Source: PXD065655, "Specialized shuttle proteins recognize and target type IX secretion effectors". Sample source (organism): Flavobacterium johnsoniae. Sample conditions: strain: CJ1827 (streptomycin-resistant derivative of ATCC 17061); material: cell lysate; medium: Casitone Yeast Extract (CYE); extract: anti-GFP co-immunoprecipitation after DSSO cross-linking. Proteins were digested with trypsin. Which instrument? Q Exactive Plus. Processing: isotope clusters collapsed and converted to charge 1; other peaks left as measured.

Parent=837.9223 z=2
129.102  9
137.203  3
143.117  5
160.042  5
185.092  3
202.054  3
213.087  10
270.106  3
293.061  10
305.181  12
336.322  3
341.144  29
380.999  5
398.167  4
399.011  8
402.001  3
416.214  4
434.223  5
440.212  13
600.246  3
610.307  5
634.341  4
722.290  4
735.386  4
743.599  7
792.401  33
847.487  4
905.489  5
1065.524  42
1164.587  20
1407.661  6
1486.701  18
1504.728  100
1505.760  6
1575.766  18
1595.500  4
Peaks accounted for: 129.102 y1-H2O+, 143.117 a2+, 185.092 internal PD-CO, 213.087 internal PD, 341.144 internal PDQ, 416.214 y3-H2O+, 434.223 y3+, 440.212 internal PDQV, 600.246 internal PDQVC[+57.0215], 634.341 y5+, 792.401 y7+, 905.489 y8+, 1065.524 y9+, 1164.587 y10+, 1407.661 y12+, 1486.701 y13-H2O+, 1504.728 y13+, 1575.766 y14+
Best hit: VAPDQVC[+57.0215]ISATVE[+57.0215]TK
P(correct): 40%
Other candidates: -
Neutral mass: 1673.830 Da